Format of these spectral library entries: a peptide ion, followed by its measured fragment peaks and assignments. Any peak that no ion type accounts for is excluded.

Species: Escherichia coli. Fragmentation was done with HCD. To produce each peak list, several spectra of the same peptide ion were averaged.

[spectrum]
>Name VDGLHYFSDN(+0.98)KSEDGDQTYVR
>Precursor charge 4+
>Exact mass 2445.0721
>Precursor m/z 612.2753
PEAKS
101.071 [42] [imm(Q)]
110.072 [83] [imm(H)]
120.081 [41] [imm(F)]
136.076 [100] [imm(Y)]
175.119 [77] [y1]
187.108 [45] [a2]
215.102 [37] [b2]
244.129 [26] [a3]
274.187 [34] [y2]
308.171 [37] [internal-GLH]
423.198 [42] [internal-DGLH]
437.250 [76] [y3]
538.299 [96] [y4]
666.357 [42] [y5]
687.964 [25] [y17+++]
706.819 [21] [y12++]
783.009 [41] [y20+++]
838.405 [37] [y7]
953.427 [32] [y8]
954.416 [31] [y8 isotope]
962.916 [24] [y16++]
1169.508 [56] [y10]
Conf.: high, 99%